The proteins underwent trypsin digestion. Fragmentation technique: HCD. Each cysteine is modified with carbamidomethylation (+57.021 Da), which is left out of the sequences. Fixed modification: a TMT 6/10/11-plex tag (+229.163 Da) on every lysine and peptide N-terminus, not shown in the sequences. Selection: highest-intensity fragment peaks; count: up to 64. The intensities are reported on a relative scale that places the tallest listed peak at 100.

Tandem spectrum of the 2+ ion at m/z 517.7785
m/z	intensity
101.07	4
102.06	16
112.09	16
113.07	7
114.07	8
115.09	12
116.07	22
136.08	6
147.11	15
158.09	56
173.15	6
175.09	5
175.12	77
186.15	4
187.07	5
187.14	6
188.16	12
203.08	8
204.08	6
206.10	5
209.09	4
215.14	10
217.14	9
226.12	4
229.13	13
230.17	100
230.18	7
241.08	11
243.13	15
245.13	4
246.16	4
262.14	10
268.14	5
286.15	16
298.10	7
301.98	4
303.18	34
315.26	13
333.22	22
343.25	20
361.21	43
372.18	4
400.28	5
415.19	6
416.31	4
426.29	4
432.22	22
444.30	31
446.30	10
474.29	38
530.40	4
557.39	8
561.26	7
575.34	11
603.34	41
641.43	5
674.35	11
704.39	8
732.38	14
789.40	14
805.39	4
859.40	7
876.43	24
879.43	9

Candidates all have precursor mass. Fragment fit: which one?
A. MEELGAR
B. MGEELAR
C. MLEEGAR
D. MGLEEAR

Answer: C, MLEEGAR. b and y ions matched: 7 for A, 5 for B, 11 for C and 5 for D.

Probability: 99%
Fragment assignments: 102.06 [imm E] | 112.09 [imm R-NH3] | 158.09 [y1-NH3] | 175.12 [y1] | 187.07 [internal EG] | 215.14 [internal LE-CO] | 229.13 [y2-NH3] | 230.17 [tag ion] | 243.13 [internal LE] | 246.16 [y2] | 286.15 [y3-NH3] | 303.18 [y3] | 333.22 [a1] | 361.21 [b1] | 372.18 [internal LEE] | 415.19 [y4-NH3] | 432.22 [y4] | 446.30 [a2] | 474.29 [b2] | 561.26 [y5] | 575.34 [a3] | 603.34 [b3] | 674.35 [y6] | 704.39 [a4] | 732.38 [b4] | 789.40 [b5]